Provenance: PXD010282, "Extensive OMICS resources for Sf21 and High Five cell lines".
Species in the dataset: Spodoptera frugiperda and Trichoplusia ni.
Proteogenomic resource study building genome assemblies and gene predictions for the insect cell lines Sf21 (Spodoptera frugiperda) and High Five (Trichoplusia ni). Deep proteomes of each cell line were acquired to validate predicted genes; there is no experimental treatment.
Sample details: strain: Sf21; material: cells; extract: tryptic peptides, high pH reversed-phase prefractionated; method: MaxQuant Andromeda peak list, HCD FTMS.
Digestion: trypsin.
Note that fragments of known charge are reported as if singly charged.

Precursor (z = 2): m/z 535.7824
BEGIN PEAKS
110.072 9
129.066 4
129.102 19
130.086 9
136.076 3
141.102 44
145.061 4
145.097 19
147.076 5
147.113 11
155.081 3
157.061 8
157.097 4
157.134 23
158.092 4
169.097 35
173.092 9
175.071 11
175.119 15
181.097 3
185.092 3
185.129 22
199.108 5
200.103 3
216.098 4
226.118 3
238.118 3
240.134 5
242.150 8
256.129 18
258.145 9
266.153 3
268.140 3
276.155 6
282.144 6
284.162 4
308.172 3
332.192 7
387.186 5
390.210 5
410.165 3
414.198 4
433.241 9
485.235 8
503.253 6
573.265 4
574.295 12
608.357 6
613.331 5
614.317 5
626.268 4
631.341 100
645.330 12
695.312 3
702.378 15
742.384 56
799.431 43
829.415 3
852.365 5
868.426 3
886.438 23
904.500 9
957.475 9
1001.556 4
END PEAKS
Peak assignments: y1 = 175.12 | y4 = 503.25 | y5 = 574.30 | y6 = 645.33 | y7 = 742.38 | y8 = 829.42 | y9 = 886.44 | y10 = 957.48 | b2 = 185.13 | b3 = 242.15 | y1-17 = 158.09 | y9-18 = 868.43 | a2 = 157.13 | int. AGS = 216.10 | int. SPA-18 = 238.12 | int. PAA = 240.13 | int. SPA = 256.13
Possible peptides: {"LAGSPAAQAER": "99%"}
Theoretical neutral mass: 1069.5516 Da
Mass error: -1.3 ppm
Backbone bonds with an ion: 8 of 10
Source protein: Leucine carboxyl methyltransferase 1 (LOC118278292, A0A2H1WG20)
Taxon: Spodoptera frugiperda